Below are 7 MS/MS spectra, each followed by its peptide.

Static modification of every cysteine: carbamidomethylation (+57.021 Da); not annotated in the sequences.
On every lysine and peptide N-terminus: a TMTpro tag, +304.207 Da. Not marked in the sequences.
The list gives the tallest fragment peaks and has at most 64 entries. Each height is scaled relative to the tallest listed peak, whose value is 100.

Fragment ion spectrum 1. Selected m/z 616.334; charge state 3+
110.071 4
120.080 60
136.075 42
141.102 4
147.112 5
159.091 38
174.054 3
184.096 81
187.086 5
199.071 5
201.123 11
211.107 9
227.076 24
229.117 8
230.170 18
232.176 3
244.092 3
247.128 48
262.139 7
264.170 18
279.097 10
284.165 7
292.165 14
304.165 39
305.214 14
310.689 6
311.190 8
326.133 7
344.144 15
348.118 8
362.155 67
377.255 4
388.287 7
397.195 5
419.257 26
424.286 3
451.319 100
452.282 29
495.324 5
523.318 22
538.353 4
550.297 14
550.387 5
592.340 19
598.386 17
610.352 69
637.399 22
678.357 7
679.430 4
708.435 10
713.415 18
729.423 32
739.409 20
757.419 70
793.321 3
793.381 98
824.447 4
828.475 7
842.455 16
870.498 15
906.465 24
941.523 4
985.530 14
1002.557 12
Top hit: NMQDLVEDFK, 99%
Elemental formula: C69[13C]14H133N15[15N]4O25S
Bond coverage: 9 of 9
Fragment ions: 120.080 = imm F | 305.214 = cleaved tag | 326.133 = internal VED-H2O | 344.144 = internal VED | 419.257 = b1 | 451.319 = y1 | 550.297 = b2 | 598.386 = y2 | 678.357 = b3 | 713.415 = y3 | 793.381 = b4 | 824.447 = y4-H2O | 842.455 = y4 | 906.465 = b5 | 941.523 = y5

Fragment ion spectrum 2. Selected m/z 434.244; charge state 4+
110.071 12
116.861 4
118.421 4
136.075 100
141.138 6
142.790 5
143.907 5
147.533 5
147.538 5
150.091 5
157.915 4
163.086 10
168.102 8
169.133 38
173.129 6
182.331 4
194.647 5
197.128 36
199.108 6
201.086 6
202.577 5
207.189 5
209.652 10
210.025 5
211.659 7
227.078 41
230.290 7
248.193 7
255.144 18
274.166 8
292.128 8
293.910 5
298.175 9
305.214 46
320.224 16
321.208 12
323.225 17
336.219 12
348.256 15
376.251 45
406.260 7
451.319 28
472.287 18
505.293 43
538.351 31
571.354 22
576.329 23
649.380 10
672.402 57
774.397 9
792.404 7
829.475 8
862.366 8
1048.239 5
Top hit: AEAESLYQSK, 99%
Elemental formula: C64[13C]14H126N14[15N]4O25
Bond coverage: 7 of 9
Protein's organism: Homo sapiens
Fragment ions: 136.075 = imm Y | 305.214 = cleaved tag | 348.256 = a1 | 376.251 = b1 | 451.319 = y1 | 505.293 = b2 | 538.351 = y2 | 576.329 = b3 | 649.380 = y3-NH3 | 774.397 = b5-H2O | 792.404 = b5 | 829.475 = y4

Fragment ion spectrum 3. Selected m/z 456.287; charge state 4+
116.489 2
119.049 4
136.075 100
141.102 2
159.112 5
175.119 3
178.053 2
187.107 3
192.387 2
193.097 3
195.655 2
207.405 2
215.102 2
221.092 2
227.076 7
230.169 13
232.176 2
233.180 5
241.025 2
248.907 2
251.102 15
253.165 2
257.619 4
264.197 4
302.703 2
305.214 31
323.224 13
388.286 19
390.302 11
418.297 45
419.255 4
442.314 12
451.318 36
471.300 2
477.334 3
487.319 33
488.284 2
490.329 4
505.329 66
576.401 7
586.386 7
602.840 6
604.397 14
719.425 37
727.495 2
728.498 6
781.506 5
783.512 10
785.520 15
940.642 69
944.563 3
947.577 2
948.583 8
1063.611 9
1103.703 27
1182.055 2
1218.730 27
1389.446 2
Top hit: LSVDYGKK, 99%
Elemental formula: C65[13C]21H143N13[15N]6O22
Bond coverage: 7 of 7
Fragment ions: 136.075 = imm Y | 159.112 = internal SV-CO | 187.107 = internal SV | 193.097 = internal YG-CO | 215.102 = internal VD | 221.092 = internal YG | 305.214 = cleaved tag | 390.302 = a1 | 418.297 = b1 | 442.314 = y2^2 | 451.318 = y1 | 477.334 = a2 | 487.319 = b2-H2O | 490.329 = internal GK | 505.329 = b2 | 576.401 = a3 | 586.386 = b3-H2O | 604.397 = b3 | 719.425 = b4 | 940.642 = y3 | 1103.703 = y4 | 1218.730 = y5

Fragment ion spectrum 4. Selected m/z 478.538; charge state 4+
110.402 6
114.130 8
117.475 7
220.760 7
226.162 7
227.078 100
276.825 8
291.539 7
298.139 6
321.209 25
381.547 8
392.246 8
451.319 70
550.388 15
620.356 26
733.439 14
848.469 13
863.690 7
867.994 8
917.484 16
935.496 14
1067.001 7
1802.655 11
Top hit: SLDLDSIIAEVK, 99%
Elemental formula: C73[13C]14H149N15[15N]4O27
Bond coverage: 7 of 11
Fragment ions: 226.162 = y1^2 | 392.246 = b1 | 451.319 = y1 | 550.388 = y2 | 620.356 = b3 | 733.439 = b4 | 848.469 = b5 | 917.484 = b6-H2O | 935.496 = b6

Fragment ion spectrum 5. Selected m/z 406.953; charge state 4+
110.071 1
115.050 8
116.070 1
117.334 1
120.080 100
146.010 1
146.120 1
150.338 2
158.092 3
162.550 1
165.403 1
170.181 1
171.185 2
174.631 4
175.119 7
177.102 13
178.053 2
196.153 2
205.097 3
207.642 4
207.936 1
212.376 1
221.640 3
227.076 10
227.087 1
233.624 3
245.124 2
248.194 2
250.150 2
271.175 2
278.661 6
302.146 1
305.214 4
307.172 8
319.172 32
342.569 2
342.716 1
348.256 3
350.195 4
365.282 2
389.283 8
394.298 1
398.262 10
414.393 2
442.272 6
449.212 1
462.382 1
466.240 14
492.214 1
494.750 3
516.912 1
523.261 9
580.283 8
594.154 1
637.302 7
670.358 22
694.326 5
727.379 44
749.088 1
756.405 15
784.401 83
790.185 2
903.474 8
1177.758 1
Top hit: HGGGGGGFGGGGFGSR, 99%
Elemental formula: C63[13C]7H102N22[15N]2O21
Bond coverage: 14 of 15
Protein's organism: Homo sapiens
Fragment ions: 110.071 = imm H | 115.050 = internal GG | 120.080 = imm F | 158.092 = y1-NH3 | 175.119 = y1 | 177.102 = internal GF-CO | 205.097 = internal GF | 221.640 = b1^2 | 233.624 = y4^2 | 245.124 = y2-NH3 | 250.150 = b2^2 | 278.661 = b3^2 | 302.146 = y3-NH3 | 305.214 = cleaved tag | 307.172 = b4^2 | 319.172 = y3 | 442.272 = b1 | 449.212 = y4-NH3 | 466.240 = y4 | 494.750 = b9^2 | 523.261 = y5 | 580.283 = y6 | 637.302 = y7 | 670.358 = b5 | 694.326 = y8 | 727.379 = b6 | 756.405 = a7 | 784.401 = b7

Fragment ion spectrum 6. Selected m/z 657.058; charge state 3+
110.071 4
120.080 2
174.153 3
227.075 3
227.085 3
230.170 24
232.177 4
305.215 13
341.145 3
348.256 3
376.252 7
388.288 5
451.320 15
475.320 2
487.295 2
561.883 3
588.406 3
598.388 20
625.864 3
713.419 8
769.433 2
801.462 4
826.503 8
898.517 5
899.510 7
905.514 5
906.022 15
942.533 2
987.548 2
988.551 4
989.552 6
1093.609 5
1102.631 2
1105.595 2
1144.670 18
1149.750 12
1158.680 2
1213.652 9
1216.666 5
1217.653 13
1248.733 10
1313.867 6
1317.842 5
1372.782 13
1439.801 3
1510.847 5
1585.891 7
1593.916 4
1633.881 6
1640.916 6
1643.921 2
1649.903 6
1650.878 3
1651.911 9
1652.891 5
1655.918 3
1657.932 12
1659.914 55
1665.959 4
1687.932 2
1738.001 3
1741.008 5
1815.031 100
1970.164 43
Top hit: AGKYDLDFK, 90%
Elemental formula: C73[13C]21H148N14[15N]6O24
Bond coverage: 5 of 8
Fragment ions: 120.080 = imm F | 305.215 = cleaved tag | 348.256 = a1 | 376.252 = b1 | 451.320 = y1 | 598.388 = y2 | 713.419 = y3 | 826.503 = y4 | 1593.916 = y8

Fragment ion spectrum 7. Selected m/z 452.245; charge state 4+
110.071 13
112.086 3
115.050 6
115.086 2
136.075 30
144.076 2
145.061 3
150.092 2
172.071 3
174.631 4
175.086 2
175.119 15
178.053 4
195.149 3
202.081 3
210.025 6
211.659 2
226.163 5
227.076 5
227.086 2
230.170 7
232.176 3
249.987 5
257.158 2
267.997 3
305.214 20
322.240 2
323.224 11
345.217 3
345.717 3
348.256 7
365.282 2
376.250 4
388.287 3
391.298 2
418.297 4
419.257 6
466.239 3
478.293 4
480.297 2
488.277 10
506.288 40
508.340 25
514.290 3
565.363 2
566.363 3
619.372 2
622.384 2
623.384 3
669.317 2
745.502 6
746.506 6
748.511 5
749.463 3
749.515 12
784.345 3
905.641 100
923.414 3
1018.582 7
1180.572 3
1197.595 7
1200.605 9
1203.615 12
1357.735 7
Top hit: GGSISGGGYGSGGGK, 99%
Elemental formula: C64[13C]14H126N18[15N]4O26
Bond coverage: 7 of 14
Protein's organism: Homo sapiens
Fragment ions: 136.075 = imm Y | 172.071 = internal GGG | 202.081 = internal SGG | 226.163 = y1^2 | 305.214 = cleaved tag | 419.257 = b2 | 478.293 = a3 | 488.277 = b3-H2O | 506.288 = b3 | 508.340 = y2 | 565.363 = y3 | 619.372 = b4 | 622.384 = y4

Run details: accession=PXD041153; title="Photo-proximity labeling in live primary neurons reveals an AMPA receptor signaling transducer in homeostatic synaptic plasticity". The origin of the sample is Rattus norvegicus. Protein cleavage by trypsin. These spectra were measured on Orbitrap Exploris 480. The peak lists were processed by MaxQuant, which moves fragments of known charge to their 1+ m/z.